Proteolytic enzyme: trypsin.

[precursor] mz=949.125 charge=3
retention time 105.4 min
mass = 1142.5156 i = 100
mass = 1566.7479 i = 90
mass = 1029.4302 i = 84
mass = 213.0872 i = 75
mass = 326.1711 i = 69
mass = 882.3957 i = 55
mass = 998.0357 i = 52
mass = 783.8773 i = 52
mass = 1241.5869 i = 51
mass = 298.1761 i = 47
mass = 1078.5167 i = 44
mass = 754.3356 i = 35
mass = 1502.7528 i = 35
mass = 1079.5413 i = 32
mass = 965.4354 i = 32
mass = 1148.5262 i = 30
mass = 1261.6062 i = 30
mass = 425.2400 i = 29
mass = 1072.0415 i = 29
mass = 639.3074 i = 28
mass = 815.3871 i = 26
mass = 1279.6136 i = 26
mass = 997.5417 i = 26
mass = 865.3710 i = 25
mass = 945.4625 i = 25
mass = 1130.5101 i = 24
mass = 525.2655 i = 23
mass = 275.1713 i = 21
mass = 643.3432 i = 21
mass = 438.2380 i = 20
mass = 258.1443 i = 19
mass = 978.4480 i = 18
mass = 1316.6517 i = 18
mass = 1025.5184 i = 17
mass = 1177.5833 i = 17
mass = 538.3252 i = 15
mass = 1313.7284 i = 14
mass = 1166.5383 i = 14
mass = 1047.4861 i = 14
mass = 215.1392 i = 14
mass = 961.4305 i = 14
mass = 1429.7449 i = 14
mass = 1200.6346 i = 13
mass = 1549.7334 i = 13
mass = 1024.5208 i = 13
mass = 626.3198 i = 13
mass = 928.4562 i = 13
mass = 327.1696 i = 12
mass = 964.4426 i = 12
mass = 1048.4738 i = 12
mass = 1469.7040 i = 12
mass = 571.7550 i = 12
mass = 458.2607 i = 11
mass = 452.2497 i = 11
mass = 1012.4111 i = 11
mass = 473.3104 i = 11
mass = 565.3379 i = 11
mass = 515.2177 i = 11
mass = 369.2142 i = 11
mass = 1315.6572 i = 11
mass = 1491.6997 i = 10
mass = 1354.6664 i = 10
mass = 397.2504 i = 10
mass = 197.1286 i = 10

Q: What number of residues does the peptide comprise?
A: It contains 26 residues.

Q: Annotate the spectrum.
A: 1142.5156 y9, 1566.7479 y13, 1029.4302 y8, 213.0872 int. PD, 326.1711 int. LPD, 882.3957 y7, 783.8773 y13 2+, 1241.5869 y10, 298.1761 b3-H2O, 1078.5167 y9-CH4SO, 754.3356 y6, 1502.7528 y13-CH4SO, 965.4354 y8-CH4SO, 1148.5262 b12-H2O, 1261.6062 b13-H2O, 425.2400 int. PDIV, 639.3074 y5, 815.3871 b9, 1279.6136 b13, 865.3710 y7-NH3, 525.2655 y4, 275.1713 y2, 643.3432 b7, 438.2380 y3, 258.1443 y2-NH3, 978.4480 b10, 1177.5833 y10-CH4SO, 538.3252 int. PDIVL, 1166.5383 b12, 1047.4861 b11-H2O, 215.1392 b2, 961.4305 b10-NH3, 1549.7334 y13-NH3, 626.3198 b7-NH3, 1469.7040 y12, 571.7550 y9 2+, 458.2607 b5, 1012.4111 y8-NH3, 515.2177 y8 2+, 369.2142 b4-H2O, 1491.6997 b15, 1354.6664 y11, 197.1286 b2-H2O

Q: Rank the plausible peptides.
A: LTTAANAGDYSTLPDIVLM(ox)QDNSYQK (near certain, 99%)

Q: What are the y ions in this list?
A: y2, y3, y4, y5, y6, y7, y8, y9, y10, y11, y12 and y13.

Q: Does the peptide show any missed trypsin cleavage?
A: No missed sites.

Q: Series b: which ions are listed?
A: b2, b5, b7, b9, b10, b12, b13 and b15.

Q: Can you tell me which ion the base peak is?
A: You are looking at y9 at m/z 1142.5156, which corresponds to the last 9 residues (LMQDNSYQK), charge 1+.